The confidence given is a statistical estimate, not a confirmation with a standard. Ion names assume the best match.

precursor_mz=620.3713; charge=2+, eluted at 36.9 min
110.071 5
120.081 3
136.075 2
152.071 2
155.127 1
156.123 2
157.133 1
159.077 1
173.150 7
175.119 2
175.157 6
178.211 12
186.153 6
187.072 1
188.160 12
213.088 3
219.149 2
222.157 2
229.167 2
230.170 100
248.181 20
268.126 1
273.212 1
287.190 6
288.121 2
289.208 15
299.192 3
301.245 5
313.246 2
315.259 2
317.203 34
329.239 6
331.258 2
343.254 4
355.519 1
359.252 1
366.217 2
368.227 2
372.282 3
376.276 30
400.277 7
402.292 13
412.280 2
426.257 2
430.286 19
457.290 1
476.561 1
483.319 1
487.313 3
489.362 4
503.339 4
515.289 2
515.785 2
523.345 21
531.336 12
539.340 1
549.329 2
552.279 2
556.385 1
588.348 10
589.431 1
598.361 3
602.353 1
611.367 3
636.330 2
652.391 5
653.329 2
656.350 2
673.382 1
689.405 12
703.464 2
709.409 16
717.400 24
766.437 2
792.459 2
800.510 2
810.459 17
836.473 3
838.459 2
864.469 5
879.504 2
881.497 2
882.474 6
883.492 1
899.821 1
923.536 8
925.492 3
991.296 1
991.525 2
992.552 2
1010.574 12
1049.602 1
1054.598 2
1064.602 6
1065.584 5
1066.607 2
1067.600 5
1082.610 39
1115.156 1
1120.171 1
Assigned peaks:
120.081,imm(F)
230.170,tag ion
288.121,internal TGE
289.208,a1+
317.203,b1+
359.252,y1-NH3+
376.276,y1+
402.292,a2+
412.280,b2-H2O+
430.286,b2+
503.339,a3+
523.345,y2+
531.336,b3+
588.348,b4+
611.367,prec-H2O++
652.391,y3+
689.405,a5+
709.409,y4+
717.400,b5+
810.459,y5+
836.473,a6+
864.469,b6+
923.536,y6+
Peptide call: [TMT6plex]-SLTGEFK[TMT6plex]
Chance of being right: 99%
Other candidates: none close
Modified residues: a TMT 6/10/11-plex tag on the N-terminus and a TMT 6/10/11-plex tag on K7
Monoisotopic mass: 1238.7276 Da
Precursor error: +0.3 ppm
Share of listed intensity explained: 56%
Backbone bonds with an ion: 6 of 6
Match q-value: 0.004
Protein's organism: Mus musculus
Neutral mass: 1238.728 Da
Termini: one end was not made by the enzyme

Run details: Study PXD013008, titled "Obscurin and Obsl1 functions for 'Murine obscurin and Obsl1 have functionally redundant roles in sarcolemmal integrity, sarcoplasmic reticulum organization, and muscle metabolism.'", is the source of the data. Species of origin: Mus musculus. Conditions of this sample: run type: fraction series; material: soleus muscle. Digestion: trypsin. Fragmentation was carried out by HCD, with LTQ Orbitrap Elite as the instrument.